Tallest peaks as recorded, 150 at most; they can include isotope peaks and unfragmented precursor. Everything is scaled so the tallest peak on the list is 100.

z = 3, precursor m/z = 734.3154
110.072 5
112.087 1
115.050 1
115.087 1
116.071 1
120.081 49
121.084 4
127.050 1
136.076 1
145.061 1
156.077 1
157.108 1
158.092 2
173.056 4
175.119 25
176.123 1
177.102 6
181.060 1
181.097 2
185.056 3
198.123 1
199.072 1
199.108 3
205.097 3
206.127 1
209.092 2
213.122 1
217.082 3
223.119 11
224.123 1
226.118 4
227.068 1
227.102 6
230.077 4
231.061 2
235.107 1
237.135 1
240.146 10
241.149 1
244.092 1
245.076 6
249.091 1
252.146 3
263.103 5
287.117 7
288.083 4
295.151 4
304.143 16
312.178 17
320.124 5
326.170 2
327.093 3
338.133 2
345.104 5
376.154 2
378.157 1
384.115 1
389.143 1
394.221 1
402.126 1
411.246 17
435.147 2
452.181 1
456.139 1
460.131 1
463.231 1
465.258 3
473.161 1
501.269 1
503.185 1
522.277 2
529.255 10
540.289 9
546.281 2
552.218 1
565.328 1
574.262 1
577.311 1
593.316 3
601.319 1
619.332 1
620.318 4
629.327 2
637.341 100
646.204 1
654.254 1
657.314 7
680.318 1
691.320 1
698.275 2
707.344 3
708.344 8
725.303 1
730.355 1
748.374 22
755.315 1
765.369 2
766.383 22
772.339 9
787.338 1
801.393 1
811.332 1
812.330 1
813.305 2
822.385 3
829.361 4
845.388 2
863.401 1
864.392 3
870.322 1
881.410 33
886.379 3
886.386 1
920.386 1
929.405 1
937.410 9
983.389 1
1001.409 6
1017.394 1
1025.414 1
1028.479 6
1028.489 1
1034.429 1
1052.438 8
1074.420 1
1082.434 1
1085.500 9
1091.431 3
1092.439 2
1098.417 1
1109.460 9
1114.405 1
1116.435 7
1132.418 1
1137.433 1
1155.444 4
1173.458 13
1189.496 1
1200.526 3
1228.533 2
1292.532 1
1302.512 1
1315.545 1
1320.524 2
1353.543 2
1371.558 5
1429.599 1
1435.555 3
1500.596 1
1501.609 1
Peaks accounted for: 175.119 = y1 +R; 312.178 = y2 +H; 411.246 = y3 +V; 206.127 = y3(2+); 540.289 = y4 +E; 637.341 = y5 +P; 766.383 = y6 +E; 881.410 = y7 +D; 1028.479 = y8 +F; 1085.500 = y9 +G; 1200.526 = y10 +D; 1315.545 = y11 +D; 1429.599 = y13 +GG; 304.143 = b2 +M[Oxidation]R; 529.255 = b4 +PQ; 657.314 = b5 +Q; 772.339 = b6 +N[Deamidated]; 829.361 = b7 +G; 886.379 = b8 +G; 1001.409 = b9 +D; 1116.435 = b10 +D; 1173.458 = b11 +G; 1320.524 = b12 +F; 1435.555 = b13 +D; 157.108 = y1-H2O; 158.092 = y1-NH3; 295.151 = y2-NH3; 394.221 = y3-NH3; 522.277 = y4-H2O; 619.332 = y5-H2O; 620.318 = y5-NH3; 748.374 = y6-H2O; 863.401 = y7-H2O; 864.392 = y7-NH3; 240.146 = b2-CH4SO; 287.117 = b2-NH3; 465.258 = b4-CH4SO; 593.316 = b5-CH4SO; 708.344 = b6-CH4SO; 755.315 = b6-NH3; 378.157 = b6-NH3(2+); 812.330 = b7-NH3; 822.385 = b8-CH4SO; 937.410 = b9-CH4SO; 1052.438 = b10-CH4SO; 1098.417 = b10-H2O; 1109.460 = b11-CH4SO; 1155.444 = b11-H2O; 1302.512 = b12-H2O; 1371.558 = b13-CH4SO; 1500.596 = b14-CH4SO; 1292.532 = a12; 115.050 = int GG; 145.061 = int N[Deamidated]G-CO; 173.056 = int N[Deamidated]G; 177.102 = int GF-CO; 198.123 = int PQ-CO; 199.108 = int EP-CO; 205.097 = int GF; 209.092 = int EP-H2O; 217.082 = int DE-CO; 226.118 = int PQ; 227.068 = int DE-H2O; 227.102 = int EP; 230.077 = int N[Deamidated]GG; 231.061 = int DD; 235.107 = int FD-CO; 237.135 = int VH; 244.092 = int QN[Deamidated]; 245.076 = int DE; 263.103 = int FD; 288.083 = int GDD; 320.124 = int DGF; 326.170 = int PEV; 345.104 = int N[Deamidated]GGD; 463.231 = int PEVH; 110.072 = immonium H; 112.087 = immonium R-NH3; 120.081 = immonium F; 121.084 = immonium F+i; 176.123 = y1+i; 241.149 = b2-CH4SO+i; 1501.609 = b14-CH4SO+i
What it could be: {"M[Oxidation]RPQQN[Deamidated]GGDDGFDEPEVHR": "99%"}
Mods: oxidation on M1 and deamidation on N6; Formula: C89H133N29O35S; Calculated mass: 2199.9240 Da; Precursor error: +0.2 ppm; Explained intensity: 85%; Bonds covered: 16 of 18; Observed mass: 2199.924 Da; Residues whose order the peaks leave open: M1-R2, P3-Q4

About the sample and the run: The study covers Spodoptera frugiperda and Trichoplusia ni. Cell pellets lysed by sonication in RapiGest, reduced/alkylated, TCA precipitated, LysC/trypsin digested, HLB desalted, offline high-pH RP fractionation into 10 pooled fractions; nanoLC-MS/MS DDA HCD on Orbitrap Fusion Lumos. Sample conditions: strain: Sf21; material: cells; extract: tryptic peptides, high pH reversed-phase prefractionated; method: MaxQuant Andromeda peak list, HCD FTMS. The digest was prepared with trypsin. The peak lists were processed by MaxQuant, which moves fragments of known charge to their 1+ m/z.